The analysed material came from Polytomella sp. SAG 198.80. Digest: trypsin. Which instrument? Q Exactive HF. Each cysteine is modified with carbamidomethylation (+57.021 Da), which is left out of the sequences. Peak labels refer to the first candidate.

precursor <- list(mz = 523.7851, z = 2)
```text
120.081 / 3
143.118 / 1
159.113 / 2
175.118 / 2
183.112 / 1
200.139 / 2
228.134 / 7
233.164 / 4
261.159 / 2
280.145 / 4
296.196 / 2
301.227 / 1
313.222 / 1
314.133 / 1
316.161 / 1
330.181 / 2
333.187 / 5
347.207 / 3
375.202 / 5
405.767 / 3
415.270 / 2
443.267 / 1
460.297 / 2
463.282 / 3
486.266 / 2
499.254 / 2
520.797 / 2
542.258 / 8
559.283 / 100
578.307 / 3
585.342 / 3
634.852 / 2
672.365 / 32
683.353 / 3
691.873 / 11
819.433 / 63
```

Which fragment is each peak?
120.081: imm. F | 175.118: y1 | 200.139: a3 | 228.134: b3 | 233.164: int(IF-CO) | 261.159: int(IF) | 280.145: y5++ | 314.133: int(PES) | 316.161: y3-NH3 | 333.187: y3 | 347.207: a4 | 375.202: b4 | 486.266: y9-H2O++ | 542.258: y5-NH3 | 559.283: y5 | 585.342: b6 | 672.365: y6 | 819.433: y7

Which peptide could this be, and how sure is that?
1) GGIFLPESAR (confidence 99%)